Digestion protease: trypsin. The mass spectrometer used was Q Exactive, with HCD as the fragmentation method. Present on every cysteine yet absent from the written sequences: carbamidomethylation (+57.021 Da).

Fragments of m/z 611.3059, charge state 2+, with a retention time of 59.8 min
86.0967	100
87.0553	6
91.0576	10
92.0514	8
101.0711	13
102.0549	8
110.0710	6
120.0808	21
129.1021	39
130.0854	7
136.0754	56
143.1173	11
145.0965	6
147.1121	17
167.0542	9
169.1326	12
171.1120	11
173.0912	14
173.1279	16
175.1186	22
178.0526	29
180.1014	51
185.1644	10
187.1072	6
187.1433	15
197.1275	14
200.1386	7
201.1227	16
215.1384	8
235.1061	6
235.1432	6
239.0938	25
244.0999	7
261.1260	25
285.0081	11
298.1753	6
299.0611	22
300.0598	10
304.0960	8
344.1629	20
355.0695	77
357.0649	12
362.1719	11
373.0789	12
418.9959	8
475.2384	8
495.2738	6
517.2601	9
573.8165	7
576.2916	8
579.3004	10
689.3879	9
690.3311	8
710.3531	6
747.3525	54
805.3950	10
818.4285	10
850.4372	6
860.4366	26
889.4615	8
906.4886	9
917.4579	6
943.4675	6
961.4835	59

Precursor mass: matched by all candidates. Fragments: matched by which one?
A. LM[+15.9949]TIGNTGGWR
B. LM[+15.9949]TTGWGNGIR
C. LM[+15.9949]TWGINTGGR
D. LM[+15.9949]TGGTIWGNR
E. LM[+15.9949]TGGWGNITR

LM[+15.9949]TIGNTGGWR, labeled A. Count of matched b and y ions: 9 for A, 5 for B, 5 for C, 5 for D and 5 for E.

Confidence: 99%
Peaks accounted for: 86.0967: L/I immonium; 87.0553: N immonium; 175.1186: y1; 197.1275: b2-CH4SO; 261.1260: b2; 298.1753: b3-CH4SO; 344.1629: b3-H2O; 362.1719: b3; 475.2384: y4; 576.2916: y5; 690.3311: y6; 747.3525: y7; 860.4366: y8; 943.4675: y9-H2O; 961.4835: y9